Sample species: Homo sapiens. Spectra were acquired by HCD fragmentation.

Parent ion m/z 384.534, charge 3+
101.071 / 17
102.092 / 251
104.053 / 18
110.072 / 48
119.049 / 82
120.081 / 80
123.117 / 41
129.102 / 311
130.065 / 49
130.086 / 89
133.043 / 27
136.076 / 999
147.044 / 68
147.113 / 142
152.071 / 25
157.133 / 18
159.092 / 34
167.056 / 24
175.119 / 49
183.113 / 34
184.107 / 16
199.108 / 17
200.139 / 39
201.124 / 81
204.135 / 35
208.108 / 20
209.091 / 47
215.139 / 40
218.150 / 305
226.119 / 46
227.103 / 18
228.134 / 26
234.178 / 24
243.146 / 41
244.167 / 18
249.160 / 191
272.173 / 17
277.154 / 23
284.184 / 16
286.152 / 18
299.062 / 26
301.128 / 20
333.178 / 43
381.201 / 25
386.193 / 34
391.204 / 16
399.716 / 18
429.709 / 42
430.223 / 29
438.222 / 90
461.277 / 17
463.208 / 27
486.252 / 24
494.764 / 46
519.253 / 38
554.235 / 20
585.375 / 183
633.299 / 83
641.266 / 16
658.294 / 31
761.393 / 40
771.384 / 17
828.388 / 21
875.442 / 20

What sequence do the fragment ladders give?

Precursor m/z 384.534, charge 3+, neutral mass 1150.580 Da.

With water plus a proton (19.018) as the starting point, the y ladder from the C-terminus reads:
y1 147.113: +128.095 = K
y2 218.150: +71.037 = A
y3 333.178: +115.028 = D
y4 519.253: +186.075 = W
y5 633.299: +114.046 = N
y6 761.393: +128.094 = K
y7 875.442: +114.049 = N
The gap from the last y ion to the whole peptide (MH+) is 276.15, which corresponds to perhaps L/I + Y (order unknown)

Combined: [276.15 Da]NKNWDAK. These steps give only the mass of each gap.

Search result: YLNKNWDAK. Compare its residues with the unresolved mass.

YL weighs 276.147, for the gap of 276.15.
Calculated mass 1150.577 Da; observed 1150.580 Da.

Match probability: 99%
Peak labels: 129.102 (y1-H2O+); 130.086 (y1-NH3+); 136.076 (Y immonium); 147.113 (y1+); 159.092 (W immonium); 200.139 (y2-H2O+); 201.124 (y2-NH3+); 218.150 (y2+); 228.134 (int. LN); 243.146 (int. NK); 249.160 (a2+); 277.154 (b2+); 301.128 (int. NW); 333.178 (y3+); 381.201 (y6++); 429.709 (y7-NH3++); 438.222 (y7++); 486.252 (y8-NH3++); 494.764 (y8++); 519.253 (y4+); 633.299 (y5+); 761.393 (y6+); 875.442 (y7+)